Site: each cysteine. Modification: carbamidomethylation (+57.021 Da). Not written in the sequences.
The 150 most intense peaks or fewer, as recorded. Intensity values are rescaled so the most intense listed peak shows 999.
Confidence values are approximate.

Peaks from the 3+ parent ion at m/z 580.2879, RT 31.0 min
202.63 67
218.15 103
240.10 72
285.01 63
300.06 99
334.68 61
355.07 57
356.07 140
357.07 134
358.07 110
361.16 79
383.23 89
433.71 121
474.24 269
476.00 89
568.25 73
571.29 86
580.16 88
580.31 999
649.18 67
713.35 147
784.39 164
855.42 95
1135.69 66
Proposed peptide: K(+72.02)CLPPSEAASDNHLK (medium)
Fragment assignments:
474.24,b3
784.39,y7
713.35,y6
433.71,b7-H2O^2
855.42,y8
571.29,b4
361.16,b2
334.68,b5^2

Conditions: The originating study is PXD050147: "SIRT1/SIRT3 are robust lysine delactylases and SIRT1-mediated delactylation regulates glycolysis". Derived from Homo sapiens. The sample: strain: HepG2; material: cells; health: hepatoblastoma; genotype: SIRT1 knockout; extract: lysine lactylation peptide enrichment (pan anti-Kla). enzyme=trypsin. Setup: Q Exactive HF, HCD.